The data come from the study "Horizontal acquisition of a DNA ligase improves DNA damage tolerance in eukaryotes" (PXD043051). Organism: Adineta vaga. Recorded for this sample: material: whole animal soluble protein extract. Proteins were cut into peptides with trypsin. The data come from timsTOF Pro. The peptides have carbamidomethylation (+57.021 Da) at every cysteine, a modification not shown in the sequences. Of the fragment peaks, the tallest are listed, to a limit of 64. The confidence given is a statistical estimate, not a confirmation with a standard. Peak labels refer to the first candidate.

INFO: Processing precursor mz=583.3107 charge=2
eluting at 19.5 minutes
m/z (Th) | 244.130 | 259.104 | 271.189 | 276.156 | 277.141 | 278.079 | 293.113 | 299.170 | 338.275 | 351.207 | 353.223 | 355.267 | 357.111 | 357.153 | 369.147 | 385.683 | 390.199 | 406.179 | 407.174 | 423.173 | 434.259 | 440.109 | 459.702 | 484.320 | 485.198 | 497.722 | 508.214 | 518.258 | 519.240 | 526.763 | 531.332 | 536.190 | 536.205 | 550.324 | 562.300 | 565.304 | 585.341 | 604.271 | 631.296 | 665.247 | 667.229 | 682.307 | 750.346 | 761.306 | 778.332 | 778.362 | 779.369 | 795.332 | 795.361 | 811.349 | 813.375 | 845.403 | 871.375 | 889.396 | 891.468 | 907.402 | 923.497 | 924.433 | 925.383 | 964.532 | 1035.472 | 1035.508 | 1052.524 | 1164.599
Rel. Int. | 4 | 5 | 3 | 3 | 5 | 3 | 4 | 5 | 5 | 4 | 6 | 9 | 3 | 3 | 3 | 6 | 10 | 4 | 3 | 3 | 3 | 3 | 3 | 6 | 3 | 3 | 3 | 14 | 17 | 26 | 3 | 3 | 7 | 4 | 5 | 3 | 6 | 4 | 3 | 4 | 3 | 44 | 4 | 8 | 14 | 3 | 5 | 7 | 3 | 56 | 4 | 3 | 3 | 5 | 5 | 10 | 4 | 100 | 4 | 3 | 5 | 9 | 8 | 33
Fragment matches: y2 = 276.16; y3 = 390.20; y4 = 519.24; y5 = 682.31; y6 = 811.35; y6 2+ = 406.18; y7 = 924.43; y8 = 1052.52; y8 2+ = 526.76; b3 = 355.27; b4 = 484.32; y7-NH3 = 907.40; y8-NH3 = 1035.51; y8-NH3 2+ = 518.26; internal-EY = 293.11
Putative IDs:
  LKLEYENEK - 0.99
Mods: none
Chemical formula: C52H84N12O18
Mass error: +3.6 ppm
Cleavages seen: 7 of 8
Residues whose order the peaks leave open: E8-K9